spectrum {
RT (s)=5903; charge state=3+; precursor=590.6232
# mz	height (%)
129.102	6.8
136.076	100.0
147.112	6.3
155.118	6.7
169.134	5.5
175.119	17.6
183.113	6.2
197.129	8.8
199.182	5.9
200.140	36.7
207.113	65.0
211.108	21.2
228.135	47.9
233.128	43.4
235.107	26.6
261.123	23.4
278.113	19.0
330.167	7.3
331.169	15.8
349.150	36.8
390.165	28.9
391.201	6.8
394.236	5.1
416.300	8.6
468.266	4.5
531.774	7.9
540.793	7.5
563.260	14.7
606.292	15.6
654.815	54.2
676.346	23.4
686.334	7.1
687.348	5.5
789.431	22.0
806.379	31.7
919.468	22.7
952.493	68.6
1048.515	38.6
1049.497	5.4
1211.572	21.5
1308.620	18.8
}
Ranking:
- AYNIPYEIC[+57.0215]DDKLR - 99%
Monoisotopic mass: 1768.8454 Da | Mass error: +1.3 ppm | Matched intensity: 72% | Cleavages seen: 9 of 13 | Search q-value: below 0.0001 | Source protein: CaDmium Responsive (cdr-2, G5ECX9) | Location: 73-86 | Order not shown by the fragments: A1-Y2, C9-D11, K12-L13
Ion assignments: imm Y = 136.08 | a2+ = 207.11 | y10++ = 654.82 | int(NI) = 228.14 | int(PY-CO) = 233.13 | y8+ = 1048.52 | b3+ = 349.15 | y3-NH3++ = 200.14 | y6+ = 806.38 | int(PYE) = 390.17 | b2+ = 235.11 | int(PY) = 261.12 | y7+ = 919.47 | y9+ = 1211.57 | int(YN) = 278.11 | y10+ = 1308.62 | y1+ = 175.12 | y9++ = 606.29 | y3+ = 416.30 | int(YNI) = 391.20

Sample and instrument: The origin of the sample is Caenorhabditis elegans. Experimental condition: material: whole animals, neuronal proteins labelled by TurboID; genotype: pan-neuronal pkc-1(A160E) gain of function; pan-neuronal TurboID; time: young adult; extract: streptavidin-enriched proteins, total peptides. Protease for the digest: trypsin. Which instrument and fragmentation? Q Exactive HF and HCD.